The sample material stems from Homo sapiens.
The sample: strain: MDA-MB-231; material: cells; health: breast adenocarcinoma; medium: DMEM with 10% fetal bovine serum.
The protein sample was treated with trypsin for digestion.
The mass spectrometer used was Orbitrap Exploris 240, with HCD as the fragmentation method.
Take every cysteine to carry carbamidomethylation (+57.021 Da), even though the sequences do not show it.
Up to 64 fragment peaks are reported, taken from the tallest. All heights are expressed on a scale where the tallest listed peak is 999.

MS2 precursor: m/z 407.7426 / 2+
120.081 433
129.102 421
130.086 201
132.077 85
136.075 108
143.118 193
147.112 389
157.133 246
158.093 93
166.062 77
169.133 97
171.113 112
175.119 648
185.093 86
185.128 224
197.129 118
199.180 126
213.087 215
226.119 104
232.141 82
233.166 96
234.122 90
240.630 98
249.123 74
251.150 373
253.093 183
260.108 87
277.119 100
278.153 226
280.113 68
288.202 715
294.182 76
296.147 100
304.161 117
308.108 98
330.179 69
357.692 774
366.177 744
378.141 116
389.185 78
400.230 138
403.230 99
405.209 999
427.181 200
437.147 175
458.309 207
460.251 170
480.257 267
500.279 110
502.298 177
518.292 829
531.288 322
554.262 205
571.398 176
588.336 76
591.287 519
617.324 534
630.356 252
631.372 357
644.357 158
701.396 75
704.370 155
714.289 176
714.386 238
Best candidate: IAQDVLR, favoured / LANIVER, outside chance
More than one sequence is compatible with the scan.
Observed mass: 813.471 Da
Ion assignments (top candidate): 157.13: a2+; 158.09: y1-NH3+; 175.12: y1+; 185.13: b2+; 288.20: y2+; 502.30: y4+; 630.36: y5+; 701.40: y6+
Probable second peptide in the scan: IHDPQLLTER (3+, m/z 407.89): 251.15: b2+; 304.16: y2+; 366.18: b3+; 405.21: y3+; 518.29: y4+; 591.29: b5+; 631.37: y5+; 704.37: b6+